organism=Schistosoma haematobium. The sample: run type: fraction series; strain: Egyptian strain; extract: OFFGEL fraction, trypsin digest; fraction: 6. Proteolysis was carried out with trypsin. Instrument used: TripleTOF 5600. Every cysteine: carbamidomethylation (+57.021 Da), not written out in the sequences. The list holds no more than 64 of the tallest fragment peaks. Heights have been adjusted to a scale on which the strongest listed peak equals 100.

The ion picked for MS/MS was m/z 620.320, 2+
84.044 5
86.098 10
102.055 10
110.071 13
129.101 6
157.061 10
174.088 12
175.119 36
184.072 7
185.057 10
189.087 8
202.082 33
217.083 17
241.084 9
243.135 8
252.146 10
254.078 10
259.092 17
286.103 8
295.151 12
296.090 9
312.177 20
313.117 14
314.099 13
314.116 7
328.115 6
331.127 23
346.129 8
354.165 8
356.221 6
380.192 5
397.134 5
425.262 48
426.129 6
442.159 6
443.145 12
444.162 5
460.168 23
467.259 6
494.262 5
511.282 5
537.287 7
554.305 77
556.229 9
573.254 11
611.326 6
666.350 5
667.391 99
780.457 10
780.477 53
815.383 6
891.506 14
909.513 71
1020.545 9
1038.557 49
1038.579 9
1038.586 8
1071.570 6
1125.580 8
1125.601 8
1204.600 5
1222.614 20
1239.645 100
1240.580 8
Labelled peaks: 84.044: immonium E-H2O; 86.098: immonium L/I; 102.055: immonium E; 110.071: immonium H; 174.088: a2; 175.119: y1; 184.072: b2-H2O; 185.057: b2-NH3; 189.087: int SE-CO; 202.082: b2; 217.083: int SE; 241.084: int EE-H2O; 243.135: int EI; 259.092: int EE; 295.151: y2-NH3; 312.177: y2; 313.117: b3-H2O; 314.099: b3-NH3; 314.116: b3-H2O 13C; 328.115: int SEE-H2O; 331.127: b3; 346.129: int SEE; 356.221: int EIL; 380.192: int ELH; 425.262: y3; 442.159: b4-H2O; 443.145: b4-NH3; 460.168: b4; 537.287: y4-NH3; 554.305: y4; 556.229: b5-NH3; 573.254: b5; 667.391: y5; 780.477: y6; 815.383: b7; 891.506: y7-H2O; 909.513: y7; 1020.545: y8-H2O; 1038.557: y8; 1125.580: y9; 1239.645: precursor
Shortlist:
1) NSEEILELHR (prob. 50%)
2) NSEELLELHR (prob. 50%)
These differ only by I and L, which have the same mass.
Observed mass: 1238.625 Da